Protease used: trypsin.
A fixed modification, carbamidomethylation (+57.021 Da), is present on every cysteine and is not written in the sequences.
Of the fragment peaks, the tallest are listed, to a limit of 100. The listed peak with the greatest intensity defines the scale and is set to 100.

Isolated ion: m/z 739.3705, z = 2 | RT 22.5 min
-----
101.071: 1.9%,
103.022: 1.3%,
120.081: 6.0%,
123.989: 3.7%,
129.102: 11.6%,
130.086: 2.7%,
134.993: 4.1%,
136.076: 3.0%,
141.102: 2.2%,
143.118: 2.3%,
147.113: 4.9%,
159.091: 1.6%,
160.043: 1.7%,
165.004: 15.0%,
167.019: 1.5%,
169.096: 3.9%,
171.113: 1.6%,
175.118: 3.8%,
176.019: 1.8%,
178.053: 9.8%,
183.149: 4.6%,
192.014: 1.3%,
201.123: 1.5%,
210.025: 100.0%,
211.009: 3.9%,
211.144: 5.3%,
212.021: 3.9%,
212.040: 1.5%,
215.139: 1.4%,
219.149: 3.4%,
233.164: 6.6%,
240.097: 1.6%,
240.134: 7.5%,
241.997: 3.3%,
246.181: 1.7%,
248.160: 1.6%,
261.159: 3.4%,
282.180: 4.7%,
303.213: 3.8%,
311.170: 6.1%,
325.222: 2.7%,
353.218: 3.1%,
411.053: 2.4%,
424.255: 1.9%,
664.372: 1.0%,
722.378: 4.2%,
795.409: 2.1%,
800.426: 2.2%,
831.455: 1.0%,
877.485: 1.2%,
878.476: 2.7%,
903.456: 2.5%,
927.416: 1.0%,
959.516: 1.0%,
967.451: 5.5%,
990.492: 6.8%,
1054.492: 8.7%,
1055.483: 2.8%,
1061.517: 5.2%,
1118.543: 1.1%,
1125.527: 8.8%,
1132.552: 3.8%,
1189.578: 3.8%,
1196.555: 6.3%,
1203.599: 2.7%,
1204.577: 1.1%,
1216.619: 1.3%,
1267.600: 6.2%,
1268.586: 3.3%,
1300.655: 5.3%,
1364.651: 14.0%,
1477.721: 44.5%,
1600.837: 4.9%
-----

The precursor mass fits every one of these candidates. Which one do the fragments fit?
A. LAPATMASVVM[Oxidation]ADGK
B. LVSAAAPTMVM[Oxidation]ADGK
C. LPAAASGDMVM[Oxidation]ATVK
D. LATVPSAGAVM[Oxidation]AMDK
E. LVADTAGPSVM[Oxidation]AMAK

Best fit: C

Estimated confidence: 90%
Runners-up: LPAAASGDM[Oxidation]VMATVK, 5%
Interpreted peaks for the leading candidate:
  1364.651 y14
  129.102 y1-H2O
  1125.527 y11
  1054.492 y10
  990.492 y10-CH4SO
  1196.555 y12
  1267.600 y13
  967.451 y9
  211.144 b2
  1300.655 y14-CH4SO
  147.113 y1
  282.180 b3
  183.149 a2
  353.218 b4
  325.222 a4
  130.086 y1-NH3
  1203.599 y13-CH4SO
  903.456 y9-CH4SO
  795.409 y7
  424.255 b5
  246.181 y2
  664.372 y6